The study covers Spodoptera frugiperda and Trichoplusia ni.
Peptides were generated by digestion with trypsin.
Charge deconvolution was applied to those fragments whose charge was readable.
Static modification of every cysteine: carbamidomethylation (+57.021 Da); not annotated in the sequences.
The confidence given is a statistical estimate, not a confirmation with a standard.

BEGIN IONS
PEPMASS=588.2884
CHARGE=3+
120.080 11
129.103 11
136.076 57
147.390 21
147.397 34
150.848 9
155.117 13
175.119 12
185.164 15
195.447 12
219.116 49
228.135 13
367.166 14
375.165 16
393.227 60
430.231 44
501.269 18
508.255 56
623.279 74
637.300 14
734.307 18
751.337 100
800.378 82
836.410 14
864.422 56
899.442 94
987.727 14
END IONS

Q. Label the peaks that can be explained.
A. {"175.12": "y1", "393.23": "y3", "508.26": "y4", "623.28": "y5", "751.34": "y6", "864.42": "y7", "637.30": "b6", "800.38": "b7", "899.44": "b8", "734.31": "y6-NH3", "367.17": "y6-H2O²⁺", "120.08": "immonium F", "136.08": "immonium Y"}

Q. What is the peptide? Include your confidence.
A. TNHQGVYVLQDN(+0.98)AFR [99%]

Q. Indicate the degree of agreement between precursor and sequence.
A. The calculated value is m/z 588.2884, and the resulting error is 0.0 ppm.

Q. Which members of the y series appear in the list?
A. y1, y3, y4, y5, y6 and y7.

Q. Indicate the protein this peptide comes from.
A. DNA polymerase alpha subunit B (SFRICE_002105, A0A2H1WZ21, Spodoptera frugiperda), residues 87 to 101 (other genes whose proteins hold it: 2).

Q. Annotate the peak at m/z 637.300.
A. The ion b6 accounts for m/z 637.300: the first 6 residues (TNHQGV), charge 1+.